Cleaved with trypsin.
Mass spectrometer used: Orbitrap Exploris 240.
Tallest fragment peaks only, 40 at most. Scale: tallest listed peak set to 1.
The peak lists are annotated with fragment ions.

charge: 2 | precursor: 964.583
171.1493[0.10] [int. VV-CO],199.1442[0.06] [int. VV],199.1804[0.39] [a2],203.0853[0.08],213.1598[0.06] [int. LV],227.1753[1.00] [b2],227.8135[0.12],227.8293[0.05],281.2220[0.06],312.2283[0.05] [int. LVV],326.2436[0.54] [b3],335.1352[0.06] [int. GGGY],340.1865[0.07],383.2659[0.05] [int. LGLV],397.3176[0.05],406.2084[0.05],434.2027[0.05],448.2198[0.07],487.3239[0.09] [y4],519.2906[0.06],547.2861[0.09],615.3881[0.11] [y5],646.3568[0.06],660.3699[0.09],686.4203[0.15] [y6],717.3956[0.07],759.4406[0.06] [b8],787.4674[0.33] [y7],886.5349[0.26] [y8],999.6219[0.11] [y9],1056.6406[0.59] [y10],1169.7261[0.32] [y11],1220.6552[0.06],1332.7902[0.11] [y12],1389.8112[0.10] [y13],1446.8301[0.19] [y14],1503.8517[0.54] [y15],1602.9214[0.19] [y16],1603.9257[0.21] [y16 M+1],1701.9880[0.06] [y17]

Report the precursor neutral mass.
It is 1927.151 Da, since (m/z − 1.00728) × 2 gives that value.

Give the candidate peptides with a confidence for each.
ILVVGGGYLGLVTAQNLLK
Match confidence: 99%

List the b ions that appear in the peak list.
b2, b3 and b8.

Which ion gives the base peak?
Assignment for m/z 227.1753: b2, i.e. the first 2 residues (IL), charge 1+.

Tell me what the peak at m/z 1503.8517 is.
The signal at m/z 1503.8517 corresponds to y15, namely the last 15 residues (GGGYLGLVTAQNLLK), charge 1+.

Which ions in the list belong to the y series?
y4, y5, y6, y7, y8, y9, y10, y11, y12, y13, y14, y15, y16 and y17.